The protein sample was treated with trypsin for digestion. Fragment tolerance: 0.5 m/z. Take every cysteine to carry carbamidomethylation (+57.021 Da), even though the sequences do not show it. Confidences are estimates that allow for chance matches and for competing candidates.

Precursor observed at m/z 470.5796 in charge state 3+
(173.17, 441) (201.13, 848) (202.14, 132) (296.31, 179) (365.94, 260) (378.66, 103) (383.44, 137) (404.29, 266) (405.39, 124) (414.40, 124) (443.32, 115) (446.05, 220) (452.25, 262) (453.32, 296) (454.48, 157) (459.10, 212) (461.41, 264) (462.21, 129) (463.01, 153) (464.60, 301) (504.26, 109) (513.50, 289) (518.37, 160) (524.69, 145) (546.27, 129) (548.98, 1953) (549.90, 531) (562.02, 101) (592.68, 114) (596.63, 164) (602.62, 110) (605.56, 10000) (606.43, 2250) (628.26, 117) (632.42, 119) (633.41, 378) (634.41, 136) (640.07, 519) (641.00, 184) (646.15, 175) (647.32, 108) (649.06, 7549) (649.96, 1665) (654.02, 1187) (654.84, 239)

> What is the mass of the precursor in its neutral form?
It is 1408.717 Da, since (m/z − 1.00728) × 3 gives that value.

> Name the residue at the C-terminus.
Lysine, i.e. K.

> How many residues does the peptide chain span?
12 amino acid residues.

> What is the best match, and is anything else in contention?
ISIANFMSYVHK
Assignment confidence: 99%

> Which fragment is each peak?
a2 at 173.17, b2 at 201.13, y8^2 at 513.50, y9^2 at 548.98, y10^2 at 605.56, y5 at 633.41, y5 M+1 at 634.41, y11^2 at 649.06

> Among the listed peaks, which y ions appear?
y5, y8, y9, y10 and y11.

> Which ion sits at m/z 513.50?
The peak at m/z 513.50 is assigned to y8^2, which represents the last 8 residues (NFMSYVHK), charge 2+.